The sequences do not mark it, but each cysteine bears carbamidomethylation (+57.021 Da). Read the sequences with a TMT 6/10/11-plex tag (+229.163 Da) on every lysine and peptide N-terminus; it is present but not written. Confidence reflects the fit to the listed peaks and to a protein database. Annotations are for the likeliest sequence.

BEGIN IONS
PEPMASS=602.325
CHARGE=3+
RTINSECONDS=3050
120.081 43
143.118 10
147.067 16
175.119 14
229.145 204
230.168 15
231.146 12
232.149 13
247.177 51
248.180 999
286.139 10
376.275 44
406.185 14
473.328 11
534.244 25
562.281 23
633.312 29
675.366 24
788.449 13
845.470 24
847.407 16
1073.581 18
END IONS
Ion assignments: y1 +R 175.119 | y3 +AC 406.185 | y4 +Q 534.244 | y5 +V 633.312 | y7 +DV 847.407 | b2 +NW[Dioxidation] 562.281 | b3 +L 675.366 | b4 +L 788.449 | b5 +G 845.470 | b7 +LD 1073.581 | whole tag 230.168
Best match: NW[Dioxidation]LLGLDVVQACR (40%); or none of these (60%)
Observed mass: 1803.953 Da

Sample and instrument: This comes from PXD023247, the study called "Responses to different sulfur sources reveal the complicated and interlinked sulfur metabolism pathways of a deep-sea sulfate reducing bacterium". Source species: Oceanidesulfovibrio marinus. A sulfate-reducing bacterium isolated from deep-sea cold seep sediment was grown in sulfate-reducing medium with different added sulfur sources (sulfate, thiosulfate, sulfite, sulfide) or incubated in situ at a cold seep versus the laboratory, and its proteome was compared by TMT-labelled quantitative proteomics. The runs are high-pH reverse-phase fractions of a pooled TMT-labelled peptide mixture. Sample conditions: run type: fraction series; strain: CS1; material: cells. Digest: trypsin. The instrument was Q Exactive Plus, and the fragmentation method was HCD.